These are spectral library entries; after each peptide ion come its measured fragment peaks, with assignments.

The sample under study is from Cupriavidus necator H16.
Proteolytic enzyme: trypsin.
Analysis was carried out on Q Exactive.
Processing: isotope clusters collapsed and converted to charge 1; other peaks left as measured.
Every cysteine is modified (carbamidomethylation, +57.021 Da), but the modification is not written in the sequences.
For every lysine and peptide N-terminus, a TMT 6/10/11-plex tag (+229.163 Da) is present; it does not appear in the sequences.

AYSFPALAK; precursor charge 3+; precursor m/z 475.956
102.056 ... 8
103.055 ... 4
104.054 ... 12
110.072 ... 10
112.088 ... 5
113.072 ... 6
120.082 ... 100 "Imm-F"
133.087 ... 17
136.076 ... 22 "Imm-Y"
141.103 ... 25 "PA-CO internal"
143.119 ... 7
150.059 ... 14
157.134 ... 6
158.093 ... 4
159.077 ... 5
159.092 ... 4
159.114 ... 4
161.075 ... 4
168.078 ... 4
169.098 ... 26 "PA internal"
173.151 ... 11
175.120 ... 22
177.113 ... 6
186.154 ... 5
201.124 ... 5
207.081 ... 10
230.171 ... 59 "tag ion"
272.173 ... 12
273.214 ... 12 "a1"
282.183 ... 5 "PAL internal"
301.209 ... 29 "b1"
317.204 ... 4
329.241 ... 4
343.255 ... 5
345.225 ... 4
376.277 ... 78 "y1"
388.241 ... 11
400.278 ... 5
436.277 ... 7 "a2"
447.315 ... 100 "y2"
457.299 ... 4
464.273 ... 30 "b2"
473.330 ... 5
489.363 ... 4
501.325 ... 29
523.310 ... 15 "a3"
533.294 ... 26 "b3-H2O"
551.305 ... 88 "b3"
560.399 ... 51 "y3"
572.326 ... 3
614.411 ... 4 "y4-NH3"
631.435 ... 28 "y4"
632.365 ... 24
652.367 ... 6
670.378 ... 33 "a4"
680.362 ... 18 "b4-H2O"
698.373 ... 77 "b4"
728.489 ... 11 "y5"
733.382 ... 5
795.424 ... 6 "b5"
838.466 ... 7 "a6"
862.425 ... 3
866.462 ... 19 "b6"
951.481 ... 3
How sure: secure

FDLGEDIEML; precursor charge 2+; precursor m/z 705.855
101.072 ... 5
102.056 ... 21 "Imm-E"
104.054 ... 38 "Imm-M"
110.072 ... 14
116.072 ... 3
120.082 ... 29 "Imm-F"
132.103 ... 9 "y1"
136.077 ... 32
141.103 ... 4
143.119 ... 5 "LG-CO internal"
144.078 ... 6
144.103 ... 3
155.083 ... 4
159.093 ... 9
167.083 ... 7
167.094 ... 4
168.078 ... 3
169.099 ... 4
169.135 ... 6
171.114 ... 3 "LG internal"
172.073 ... 4
173.151 ... 6
175.120 ... 10
177.104 ... 4
183.089 ... 3
183.151 ... 5
184.110 ... 3
185.094 ... 4
187.073 ... 7 "GE internal"
187.110 ... 4
197.130 ... 4
201.125 ... 9 "DL-CO internal"
215.141 ... 6 "IE-CO internal"
217.120 ... 4
226.121 ... 4
229.120 ... 5 "DL internal"
230.172 ... 43 "tag ion"
233.098 ... 3
243.136 ... 5 "IE internal"
243.147 ... 9
245.079 ... 4 "ED internal"
263.145 ... 12 "y2"
271.142 ... 6
302.100 ... 4 "GED internal"
329.241 ... 3
376.278 ... 26
377.241 ... 5 "b1"
447.316 ... 3
463.311 ... 12
475.347 ... 3
492.269 ... 24 "b2"
594.351 ... 11
605.352 ... 15 "b3"
659.358 ... 6
662.374 ... 14 "b4"
791.418 ... 14 "b5"
834.458 ... 4
863.472 ... 5
888.440 ... 3 "b6-H2O"
906.445 ... 100 "b6"
1001.540 ... 10
1019.532 ... 11 "b7"
1148.569 ... 15 "b8"
1156.666 ... 15
How sure: secure

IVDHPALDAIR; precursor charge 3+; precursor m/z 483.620
101.072 ... 6
102.056 ... 9
110.072 ... 94 "Imm-H"
112.088 ... 8 "Imm-R-NH3"
113.072 ... 4
116.072 ... 7
120.082 ... 37
136.077 ... 37
141.103 ... 23 "PA-CO internal"
143.119 ... 8
157.062 ... 9
157.134 ... 5
158.093 ... 11 "y1-NH3"
159.092 ... 7
167.094 ... 6
169.098 ... 23 "PA internal"
173.151 ... 11
175.120 ... 45 "y1"
186.154 ... 8
199.109 ... 7
227.104 ... 6
230.171 ... 100 "tag ion"
271.177 ... 6 "y2-NH3"
288.205 ... 6 "y2"
300.157 ... 9 "ALD internal"
315.261 ... 18 "a1"
343.256 ... 34 "b1"
358.736 ... 18
359.242 ... 30 "y3"
376.277 ... 54
414.293 ... 8
433.299 ... 5
442.324 ... 13 "b2"
444.303 ... 6
447.314 ... 6
474.268 ... 18 "y4"
489.361 ... 5
505.320 ... 4
515.341 ... 11
523.346 ... 23
557.351 ... 90 "b3"
586.378 ... 8
587.352 ... 28 "y5"
598.378 ... 7
624.399 ... 10
634.378 ... 6
645.464 ... 20
648.409 ... 6
652.387 ... 6
658.390 ... 41 "y6"
666.415 ... 17 "a4"
694.411 ... 33 "b4"
700.420 ... 12
734.429 ... 6
755.443 ... 36 "y7"
811.524 ... 7
812.522 ... 29
965.566 ... 6
1010.628 ... 4
1075.612 ... 8
1090.615 ... 5 "b8"
1200.477 ... 5
1245.716 ... 9
1260.514 ... 7
How sure: secure

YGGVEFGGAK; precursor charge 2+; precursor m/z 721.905
101.072 ... 3
110.072 ... 5
112.088 ... 3
115.088 ... 1
117.067 ... 2
120.082 ... 8 "Imm-F"
133.062 ... 1
136.076 ... 5 "Imm-Y"
141.103 ... 2
143.119 ... 3
155.127 ... 2
158.094 ... 2
159.093 ... 6
169.098 ... 3
173.150 ... 8
175.120 ... 11
176.161 ... 1
186.154 ... 6
213.088 ... 1
230.171 ... 53 "tag ion"
233.166 ... 2
261.160 ... 2
302.115 ... 2
329.242 ... 2
343.256 ... 2
365.240 ... 6 "a1"
376.278 ... 17 "y1"
393.235 ... 8 "b1"
407.239 ... 1
447.314 ... 3 "y2"
450.258 ... 3 "b2"
458.283 ... 2
477.325 ... 2
504.337 ... 5 "y3"
507.279 ... 6 "b3"
554.306 ... 1
560.398 ... 3
561.358 ... 9 "y4"
578.352 ... 6 "a4"
606.346 ... 6 "b4"
671.393 ... 2
686.401 ... 2
707.396 ... 3 "a5"
708.427 ... 10 "y5"
735.389 ... 12 "b5"
776.358 ... 2
787.920 ... 2
837.468 ... 6 "y6"
854.466 ... 2 "a6"
882.460 ... 3 "b6"
933.570 ... 2
939.476 ... 2 "b7"
993.556 ... 2 "y8"
996.497 ... 4 "b8"
1050.580 ... 10 "y9"
1067.539 ... 3 "b9"
1085.546 ... 3
1213.647 ... 5
1270.673 ... 6
1288.688 ... 47
1321.735 ... 2
1327.717 ... 4
1343.715 ... 4
1442.809 ... 100 "p"
How sure: secure